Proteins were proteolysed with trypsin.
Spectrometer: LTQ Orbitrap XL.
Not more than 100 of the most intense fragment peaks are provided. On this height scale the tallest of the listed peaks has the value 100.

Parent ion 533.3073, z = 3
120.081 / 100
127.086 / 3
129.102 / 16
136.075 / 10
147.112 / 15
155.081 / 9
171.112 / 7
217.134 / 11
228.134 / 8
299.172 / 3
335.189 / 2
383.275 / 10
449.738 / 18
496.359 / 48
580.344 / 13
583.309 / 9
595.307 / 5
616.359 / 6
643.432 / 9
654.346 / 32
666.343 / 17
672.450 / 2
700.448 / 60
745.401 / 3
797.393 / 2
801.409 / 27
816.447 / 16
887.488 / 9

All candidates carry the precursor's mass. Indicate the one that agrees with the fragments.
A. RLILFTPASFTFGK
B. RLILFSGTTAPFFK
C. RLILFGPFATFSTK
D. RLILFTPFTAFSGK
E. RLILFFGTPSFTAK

Answer: C
Counting the matched b and y ions gives 4 for A, 4 for B, 10 for C, 4 for D and 4 for E.

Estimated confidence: 99%
Peak identities:
- 120.081: Imm-F
- 127.086: b2-NH3++
- 129.102: y1-H2O
- 147.112: y1
- 155.081: internal-GP
- 335.189: y3
- 383.275: b3
- 449.738: y8++
- 496.359: b4
- 583.309: y5
- 643.432: b5
- 654.346: y6
- 672.450: a6
- 700.448: b6
- 801.409: y7